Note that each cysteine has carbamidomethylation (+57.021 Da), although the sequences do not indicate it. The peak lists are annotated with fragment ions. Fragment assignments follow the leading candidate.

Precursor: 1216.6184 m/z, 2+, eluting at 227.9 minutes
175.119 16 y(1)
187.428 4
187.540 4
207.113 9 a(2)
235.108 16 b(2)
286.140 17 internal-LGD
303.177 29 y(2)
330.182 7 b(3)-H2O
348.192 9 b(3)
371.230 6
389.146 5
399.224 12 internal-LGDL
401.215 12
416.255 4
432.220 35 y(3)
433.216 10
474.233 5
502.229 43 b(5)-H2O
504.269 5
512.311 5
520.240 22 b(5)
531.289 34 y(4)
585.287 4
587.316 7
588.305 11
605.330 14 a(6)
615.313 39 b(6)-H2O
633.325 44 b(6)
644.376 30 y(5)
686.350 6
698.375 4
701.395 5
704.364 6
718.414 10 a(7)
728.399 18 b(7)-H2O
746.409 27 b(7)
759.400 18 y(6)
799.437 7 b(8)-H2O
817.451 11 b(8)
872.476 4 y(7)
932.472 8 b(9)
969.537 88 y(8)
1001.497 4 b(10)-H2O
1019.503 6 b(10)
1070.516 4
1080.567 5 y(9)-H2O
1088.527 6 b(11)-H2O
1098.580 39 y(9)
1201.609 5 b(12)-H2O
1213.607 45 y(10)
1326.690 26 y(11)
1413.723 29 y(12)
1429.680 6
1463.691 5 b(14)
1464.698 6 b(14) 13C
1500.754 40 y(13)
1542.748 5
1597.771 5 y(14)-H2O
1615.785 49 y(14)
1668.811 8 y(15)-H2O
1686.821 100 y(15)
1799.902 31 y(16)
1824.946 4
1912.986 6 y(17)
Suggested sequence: SFLGDLIADSSLDEPLDIVEQR [0.99]
Modified residues: none
Monoisotopic mass: 2431.2118 Da
Matched intensity: 89%
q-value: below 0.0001
Observed mass: 2431.222 Da
Order not fixed by the main ion series: S1-F2, G4-D5

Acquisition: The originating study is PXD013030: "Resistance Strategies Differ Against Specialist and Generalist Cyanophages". The proteins were cleaved with trypsin. Instrument = Q Exactive; fragmentation = HCD.